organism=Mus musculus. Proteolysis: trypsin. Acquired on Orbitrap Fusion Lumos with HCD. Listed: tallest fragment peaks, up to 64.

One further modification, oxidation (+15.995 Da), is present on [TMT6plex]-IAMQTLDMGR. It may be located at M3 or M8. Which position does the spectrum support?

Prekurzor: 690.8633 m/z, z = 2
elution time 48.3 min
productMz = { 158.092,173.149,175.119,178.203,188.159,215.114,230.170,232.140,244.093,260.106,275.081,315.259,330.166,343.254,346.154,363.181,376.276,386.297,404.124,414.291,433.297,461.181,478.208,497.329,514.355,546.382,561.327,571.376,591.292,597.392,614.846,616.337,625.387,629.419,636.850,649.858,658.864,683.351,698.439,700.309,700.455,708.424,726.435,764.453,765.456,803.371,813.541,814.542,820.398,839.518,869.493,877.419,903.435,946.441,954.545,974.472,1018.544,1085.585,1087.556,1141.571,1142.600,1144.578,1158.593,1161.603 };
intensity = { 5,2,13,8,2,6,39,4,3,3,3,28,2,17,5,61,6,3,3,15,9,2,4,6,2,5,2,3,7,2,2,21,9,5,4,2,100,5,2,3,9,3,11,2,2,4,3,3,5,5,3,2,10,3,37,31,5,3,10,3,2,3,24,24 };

There is a fit between y3 at 363.181, y5 at 591.292 and b7 at 1018.544 and M3, and none between y3 at 363.181, y5 at 591.292 and b7 at 1018.544 and M8. The peptide is [TMT6plex]-IAM[Oxidation]QTLDMGR, with the modification on M3.

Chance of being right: 99%
Fragment assignments:
p-CH4SO 2+	658.864
y3	363.181
cleaved tag	230.170
b7-CH4SO	954.545
y9-CH4SO	974.472
a1	315.259
b1	343.254
b2	414.291
y1	175.119
b5-CH4SO	726.435
y8-CH4SO	903.435
b4-CH4SO	625.387
y5	591.292
b3-CH4SO	497.329
y2-NH3	215.114
b7	1018.544
y1-NH3	158.092
b6-CH4SO	839.518
y7	820.398
y3-NH3	346.154
y7-NH3	803.371
y4	478.208
y2	232.140
a2	386.297
b8-CH4SO	1085.585
y4-NH3	461.181
b3	561.327
TLD internal	330.166